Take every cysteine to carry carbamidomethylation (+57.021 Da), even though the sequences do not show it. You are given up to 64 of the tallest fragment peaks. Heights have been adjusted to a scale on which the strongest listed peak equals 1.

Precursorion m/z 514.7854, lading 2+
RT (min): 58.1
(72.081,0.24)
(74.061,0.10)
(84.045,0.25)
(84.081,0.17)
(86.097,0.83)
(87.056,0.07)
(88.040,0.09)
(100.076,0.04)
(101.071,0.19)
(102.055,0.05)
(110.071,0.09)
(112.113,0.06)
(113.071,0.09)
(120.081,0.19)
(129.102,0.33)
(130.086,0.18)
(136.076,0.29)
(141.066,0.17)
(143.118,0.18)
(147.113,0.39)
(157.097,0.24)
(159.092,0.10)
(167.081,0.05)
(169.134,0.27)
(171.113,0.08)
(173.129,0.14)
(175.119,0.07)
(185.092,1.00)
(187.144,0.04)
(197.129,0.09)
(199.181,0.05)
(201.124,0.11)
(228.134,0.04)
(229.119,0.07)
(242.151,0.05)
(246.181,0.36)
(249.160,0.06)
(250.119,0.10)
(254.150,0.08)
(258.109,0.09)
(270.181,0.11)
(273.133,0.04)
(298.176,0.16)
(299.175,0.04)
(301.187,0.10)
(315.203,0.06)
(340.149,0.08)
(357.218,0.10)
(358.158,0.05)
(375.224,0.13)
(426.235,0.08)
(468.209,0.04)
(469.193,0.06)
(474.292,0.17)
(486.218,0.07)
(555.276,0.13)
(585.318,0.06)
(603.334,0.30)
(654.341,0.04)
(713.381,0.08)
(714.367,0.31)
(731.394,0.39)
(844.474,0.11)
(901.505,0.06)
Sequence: (+26.02)-TGLQEVEVK (prob. 90%)
Precursor mass error: +1.2 ppm
Share of listed intensity explained: 74%
Cleavages seen: 8 of 8
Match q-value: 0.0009
Protein's organism: Homo sapiens
Order not shown by the fragments: none
What each peak is: imm(V) at 72.08, imm(T) at 74.06, imm(E-H2O) at 84.05, imm(K-NH3) at 84.08, imm(L/I) at 86.10, a1+ at 100.08, imm(Q) at 101.07, imm(E) at 102.06, y1-H2O+ at 129.10, y1-NH3+ at 130.09, int. GL-CO at 143.12, y1+ at 147.11, a2+ at 157.10, b2-H2O+ at 167.08, int. GL at 171.11, b2+ at 185.09, int. EV-CO at 201.12, int. EV at 229.12, int. LQ at 242.15, y2+ at 246.18, int. QE at 258.11, a3+ at 270.18, b3+ at 298.18, int. EVE-H2O at 340.15, int. EVE at 358.16, y3+ at 375.22, b4+ at 426.24, y4+ at 474.29, int. QEVE at 486.22, b5+ at 555.28, y5-H2O+ at 585.32, y5+ at 603.33, b6+ at 654.34, y6-H2O+ at 713.38, y6-NH3+ at 714.37, y6+ at 731.39, y7+ at 844.47, y8+ at 901.51

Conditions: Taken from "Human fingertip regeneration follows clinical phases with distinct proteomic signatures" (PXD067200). Species sampled: Homo sapiens. Sample conditions: material: wound fluid; clinical group: fingertip amputation wound; treatment: silicone finger cap. Digestion: trypsin. Acquisition was done on Q Exactive HF.